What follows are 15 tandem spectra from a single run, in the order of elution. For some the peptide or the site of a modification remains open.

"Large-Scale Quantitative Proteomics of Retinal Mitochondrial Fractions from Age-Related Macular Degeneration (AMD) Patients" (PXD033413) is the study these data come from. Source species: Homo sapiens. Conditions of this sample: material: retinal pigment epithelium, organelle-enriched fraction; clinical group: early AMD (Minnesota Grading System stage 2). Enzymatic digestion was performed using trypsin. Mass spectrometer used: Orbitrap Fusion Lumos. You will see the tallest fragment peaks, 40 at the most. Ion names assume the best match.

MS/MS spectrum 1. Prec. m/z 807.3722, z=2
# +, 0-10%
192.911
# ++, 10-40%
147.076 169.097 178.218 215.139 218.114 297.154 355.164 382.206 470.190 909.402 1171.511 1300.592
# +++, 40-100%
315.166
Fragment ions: 297.154 (b3-18), 315.166 (b3), 1171.511 (y9)
Peptide: NSLQNLSQYPM(+15.99)M(+15.99)R - 60%

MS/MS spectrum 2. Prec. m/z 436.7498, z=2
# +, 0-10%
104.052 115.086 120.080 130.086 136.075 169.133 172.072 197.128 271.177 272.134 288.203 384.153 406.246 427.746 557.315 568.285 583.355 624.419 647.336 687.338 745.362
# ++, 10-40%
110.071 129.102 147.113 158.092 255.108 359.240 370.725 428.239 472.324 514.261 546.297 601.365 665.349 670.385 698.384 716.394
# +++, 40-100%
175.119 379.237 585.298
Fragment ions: 158.092 (y1-17), 175.119 (y1), 255.108 (b2-17), 271.177 (y2-17), 272.134 (b2), 288.203 (y2), 359.240 (y3), 370.725 (y6-17^2+), 379.237 (y6^2+), 384.153 (b3-17), 427.746 (precursor-18^2+), 428.239 (precursor-17^2+), 472.324 (y4), 514.261 (b4), 583.355 (y5-18), 585.298 (b5), 601.365 (y5), 670.385 (a6), 698.384 (b6)
Peptide: DRELALR - 90%
Modifications: none | Intensity explained: 72%

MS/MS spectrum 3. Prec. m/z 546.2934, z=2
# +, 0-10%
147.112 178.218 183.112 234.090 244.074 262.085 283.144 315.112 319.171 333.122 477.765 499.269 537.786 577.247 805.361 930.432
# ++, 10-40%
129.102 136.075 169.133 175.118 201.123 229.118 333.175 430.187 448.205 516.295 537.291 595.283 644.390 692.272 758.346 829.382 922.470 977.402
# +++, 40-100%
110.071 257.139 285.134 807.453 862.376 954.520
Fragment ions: 110.071 (imm. H), 136.075 (imm. Y), 175.118 (y1), 257.139 (a2), 285.134 (b2), 430.187 (b3-18), 477.765 (y7^2+), 499.269 (y4-17), 516.295 (y4), 537.291 (precursor-18^2+), 644.390 (y5), 807.453 (y6), 954.520 (y7)
Peptide: HFYKPMLR - 99%
Modifications: none | Intensity explained: 54% | Protein: Diacylglycerol O-acyltransferase 1 (DGAT1, O75907) | Organism: Homo sapiens

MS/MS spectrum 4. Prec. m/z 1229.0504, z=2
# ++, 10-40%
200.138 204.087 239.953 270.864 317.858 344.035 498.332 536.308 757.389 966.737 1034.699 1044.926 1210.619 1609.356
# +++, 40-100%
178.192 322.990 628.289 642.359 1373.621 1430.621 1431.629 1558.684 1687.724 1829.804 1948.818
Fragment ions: 200.138 (a2), 628.289 (b6), 642.359 (y6), 757.389 (y7), 1373.621 (y13), 1430.621 (y14), 1431.629 (y14 isotope), 1558.684 (y15), 1687.724 (y16), 1829.804 (y18)
Peptide: NLEEAAAAEQGGGC(+57.02)DQVDSSPVPR - 90%
Modifications: carbamidomethylation on C14 | Intensity explained: 46% | Protein: Inner nuclear membrane protein Man1 (LEMD3, Q9Y2U8) | Organism: Homo sapiens

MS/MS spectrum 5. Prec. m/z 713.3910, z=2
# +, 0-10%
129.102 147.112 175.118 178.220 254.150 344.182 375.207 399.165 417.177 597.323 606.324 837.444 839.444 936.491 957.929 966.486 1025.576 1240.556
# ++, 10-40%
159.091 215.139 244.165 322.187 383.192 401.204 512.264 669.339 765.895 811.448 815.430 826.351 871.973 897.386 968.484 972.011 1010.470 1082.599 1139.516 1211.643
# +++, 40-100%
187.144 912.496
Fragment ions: 129.102 (y1-18), 147.112 (y1), 187.144 (a2), 215.139 (b2), 244.165 (y2), 344.182 (b3), 375.207 (y3), 383.192 (b4-18), 401.204 (b4), 512.264 (y4), 597.323 (b6-18), 606.324 (y11^2+), 811.448 (y7), 912.496 (y8), 1025.576 (y9), 1082.599 (y10), 1211.643 (y11)
Peptide: TIEGITVTVHMPK - 99%
Modifications: none | Intensity explained: 57% | Protein: AP-3 complex subunit mu-1 (AP3M1, Q9Y2T2) | Organism: Homo sapiens

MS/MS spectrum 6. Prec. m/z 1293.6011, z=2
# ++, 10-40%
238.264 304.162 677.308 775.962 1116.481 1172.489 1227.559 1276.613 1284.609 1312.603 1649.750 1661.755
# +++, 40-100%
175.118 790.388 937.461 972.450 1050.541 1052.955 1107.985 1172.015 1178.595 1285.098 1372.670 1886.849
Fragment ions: 175.118 (y1), 304.162 (y2), 677.308 (y5), 790.388 (y6), 937.461 (y7), 972.450 (y16^2+), 1050.541 (y8), 1107.985 (y18-17^2+), 1116.481 (y18^2+), 1172.015 (y19-17^2+), 1178.595 (y9), 1284.609 (precursor-18^2+), 1285.098 (precursor-17^2+), 1372.670 (y11), 1649.750 (b14), 1661.755 (y13), 1886.849 (y15)
Peptide: LLQQC(+57.02)GPQC(+57.02)EGHQLFLC(+57.02)NVER - 99%
Modifications: carbamidomethylation on C5, carbamidomethylation on C9 and carbamidomethylation on C17 | Intensity explained: 78% | Protein: GPI-N-acetylgalactosamine transferase PGAP4 (PGAP4, Q9BRR3) | Organism: Homo sapiens

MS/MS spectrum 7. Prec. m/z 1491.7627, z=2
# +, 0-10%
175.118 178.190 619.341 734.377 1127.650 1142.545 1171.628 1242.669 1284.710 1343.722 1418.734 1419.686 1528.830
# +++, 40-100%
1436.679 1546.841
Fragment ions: 175.118 (y1), 1419.686 (b13-17), 1436.679 (b13), 1528.830 (y14-18), 1546.841 (y14)
Peptide: (+42.01)-MGNTVHRTLPESAFADTLTPARLSQAR - 60%

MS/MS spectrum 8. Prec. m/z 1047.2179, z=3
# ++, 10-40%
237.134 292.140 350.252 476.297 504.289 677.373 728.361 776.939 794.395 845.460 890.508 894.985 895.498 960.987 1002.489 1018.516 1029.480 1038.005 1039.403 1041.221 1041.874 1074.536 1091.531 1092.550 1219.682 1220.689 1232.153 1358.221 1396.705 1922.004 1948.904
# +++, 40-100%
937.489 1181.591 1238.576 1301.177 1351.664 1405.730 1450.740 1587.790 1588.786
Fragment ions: 237.134 (int HV), 476.297 (int KPIH), 504.289 (y4-18), 677.373 (b6), 776.939 (b14^2+), 794.395 (y14^2+), 845.460 (b15^2+), 894.985 (b16^2+), 937.489 (y8), 960.987 (y17^2+), 1041.221 (precursor-18^3+), 1074.536 (y19^2+), 1219.682 (b11), 1220.689 (b11 isotope), 1232.153 (y22^2+), 1238.576 (y11), 1301.177 (b24-17^2+), 1351.664 (y12), 1405.730 (y25^2+), 1450.740 (y13), 1587.790 (y14), 1588.786 (y14 isotope)
Peptide: NSKPIHTTILNPHVHVIGEDAAC(+57.02)IAYIR - 90%
Modifications: carbamidomethylation on C23 | Intensity explained: 67%

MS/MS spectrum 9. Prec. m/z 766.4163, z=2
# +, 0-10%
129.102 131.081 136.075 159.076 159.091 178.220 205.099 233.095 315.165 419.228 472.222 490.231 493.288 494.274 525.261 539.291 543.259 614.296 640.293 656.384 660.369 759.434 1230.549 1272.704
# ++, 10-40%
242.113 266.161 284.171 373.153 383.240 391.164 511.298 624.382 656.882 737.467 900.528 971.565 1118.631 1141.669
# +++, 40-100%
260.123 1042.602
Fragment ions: 129.102 (y1-18), 131.081 (a2), 136.075 (imm. Y), 159.076 (b2), 205.099 (int TM-28), 233.095 (int TM), 242.113 (b3-18), 260.123 (b3), 266.161 (y2-18), 284.171 (y2), 373.153 (b4-18), 383.240 (y3), 391.164 (b4), 419.228 (int AAYL), 472.222 (b5-18), 490.231 (b5), 493.288 (y4-18), 494.274 (y4-17), 511.298 (y4), 543.259 (b6-18), 614.296 (b7-18), 624.382 (y5), 737.467 (y6), 900.528 (y7), 971.565 (y8), 1042.602 (y9), 1141.669 (y10), 1272.704 (y11)
Peptide: SATMVAAYLIQVHK - 99%
Modifications: none | Intensity explained: 84% | Protein: Phosphatidylglycerophosphatase and protein-tyrosine phosphatase 1 (PTPMT1, Q8WUK0) | Organism: Homo sapiens

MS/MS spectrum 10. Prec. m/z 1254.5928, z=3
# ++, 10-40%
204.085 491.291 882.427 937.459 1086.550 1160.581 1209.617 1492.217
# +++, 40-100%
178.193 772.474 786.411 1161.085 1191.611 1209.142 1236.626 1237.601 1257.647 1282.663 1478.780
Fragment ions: 786.411 (y7), 1086.550 (y9), 1160.581 (y20^2+), 1161.085 (y20^2+ isotope), 1257.647 (y22^2+), 1282.663 (y11), 1478.780 (y13), 1492.217 (y26^2+)
Peptide: ASFGEGTEPDQEPPPPYQEQVPVPVYHPTPSQTR - 60%

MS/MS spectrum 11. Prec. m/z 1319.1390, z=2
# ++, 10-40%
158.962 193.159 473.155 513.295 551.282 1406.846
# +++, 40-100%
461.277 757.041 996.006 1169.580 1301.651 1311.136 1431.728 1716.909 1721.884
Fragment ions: 461.277 (y4), 1431.728 (y12), 1716.909 (y15)
Peptide: NADNNSSAFTALSEERDQLLSQVK - 60%

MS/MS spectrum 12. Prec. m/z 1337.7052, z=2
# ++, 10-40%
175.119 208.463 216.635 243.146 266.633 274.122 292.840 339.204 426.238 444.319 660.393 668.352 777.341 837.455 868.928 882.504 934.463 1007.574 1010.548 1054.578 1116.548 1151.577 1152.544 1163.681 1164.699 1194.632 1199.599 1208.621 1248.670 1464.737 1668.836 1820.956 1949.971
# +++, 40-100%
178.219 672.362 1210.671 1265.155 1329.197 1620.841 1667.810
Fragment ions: 243.146 (int NK), 274.122 (int LC(+57.02)), 339.204 (int PIQ), 426.238 (int PIQS), 444.319 (y4), 660.393 (y6), 672.362 (b5), 868.928 (b15-18^2+), 882.504 (b7), 934.463 (b16^2+), 1007.574 (y9), 1010.548 (b8), 1151.577 (b20^2+), 1199.599 (b21-17^2+), 1210.671 (b10), 1329.197 (precursor-17^2+), 1464.737 (y13), 1667.810 (b14)
Peptide: RLC(+57.02)NKPIQSLPNMDSIFSEALLK - 90%
Modifications: carbamidomethylation on C3 | Intensity explained: 49% | Protein: Peroxisomal bifunctional enzyme (EHHADH, Q08426) | Organism: Homo sapiens

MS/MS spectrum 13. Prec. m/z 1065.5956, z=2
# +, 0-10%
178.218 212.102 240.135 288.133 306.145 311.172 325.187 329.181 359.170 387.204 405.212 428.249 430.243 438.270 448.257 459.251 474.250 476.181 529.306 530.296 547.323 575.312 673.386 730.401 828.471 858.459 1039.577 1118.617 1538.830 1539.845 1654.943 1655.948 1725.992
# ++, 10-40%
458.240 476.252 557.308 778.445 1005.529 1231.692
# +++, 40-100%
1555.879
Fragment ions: 212.102 (int PN), 288.133 (b3-18), 306.145 (b3), 311.172 (int VPN), 325.187 (int PNI), 329.181 (int GTVA), 387.204 (b4-18), 405.212 (b4), 438.270 (int PNIL), 448.257 (a5), 458.240 (b5-18), 474.250 (y4), 476.252 (b5), 547.323 (a6), 557.308 (b6-18), 575.312 (b6), 673.386 (y6), 730.401 (y7), 778.445 (y14^2+), 858.459 (y8), 1005.529 (y9), 1118.617 (y10), 1231.692 (y11), 1538.830 (y14-17), 1539.845 (y14-17 isotope), 1555.879 (y14), 1654.943 (y15), 1655.948 (y15 isotope), 1725.992 (y16)
Peptide: FGTVAVPNILLFQGAKPMAR - 99%
Modifications: none | Intensity explained: 85% | Protein: Thioredoxin domain-containing protein 15 (TXNDC15, Q96J42) | Organism: Homo sapiens

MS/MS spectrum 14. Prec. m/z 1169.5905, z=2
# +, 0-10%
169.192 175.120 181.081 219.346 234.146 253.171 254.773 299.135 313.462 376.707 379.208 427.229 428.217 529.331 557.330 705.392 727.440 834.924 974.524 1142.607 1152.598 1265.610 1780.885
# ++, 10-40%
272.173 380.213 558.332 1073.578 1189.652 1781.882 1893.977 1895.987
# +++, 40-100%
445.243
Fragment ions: 234.146 (y2), 299.135 (int PNS), 427.229 (y4-18), 428.217 (y4-17), 445.243 (y4), 557.330 (b5), 558.332 (y5), 705.392 (y6), 727.440 (b7), 1073.578 (b10), 1142.607 (b11-18), 1265.610 (y11), 1780.885 (b16), 1781.882 (y16), 1893.977 (b17)
Peptide: KLDSLGLC(+57.02)SVSC(+57.02)ALEFIPNSK - 90%
Modifications: carbamidomethylation on C8 and carbamidomethylation on C12 | Intensity explained: 63% | Protein: Translational activator of cytochrome c oxidase 1 (TACO1, Q9BSH4) | Organism: Homo sapiens

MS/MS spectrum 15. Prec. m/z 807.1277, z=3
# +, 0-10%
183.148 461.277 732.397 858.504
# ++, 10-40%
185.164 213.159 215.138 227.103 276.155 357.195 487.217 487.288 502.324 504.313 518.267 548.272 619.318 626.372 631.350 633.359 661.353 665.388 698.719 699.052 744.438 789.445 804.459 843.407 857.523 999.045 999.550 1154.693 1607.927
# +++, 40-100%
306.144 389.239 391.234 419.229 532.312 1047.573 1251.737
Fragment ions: 185.164 (a2), 213.159 (b2), 357.195 (int PMK), 487.217 (int PPEY), 518.267 (y5), 626.372 (y12^2+), 631.350 (y6), 698.719 (y19^3+), 699.052 (y19^3+ isotope), 744.438 (y7), 804.459 (y15^2+), 857.523 (y8), 999.045 (y18^2+), 999.550 (y18^2+ isotope), 1047.573 (y19^2+), 1154.693 (y11), 1251.737 (y12), 1607.927 (y15)
Peptide: IVLPPEYPMKPPSIILLTANGR - 90%
Modifications: none | Intensity explained: 44% | Protein: Ubiquitin-conjugating enzyme E2 J1 (UBE2J1, Q9Y385) | Organism: Homo sapiens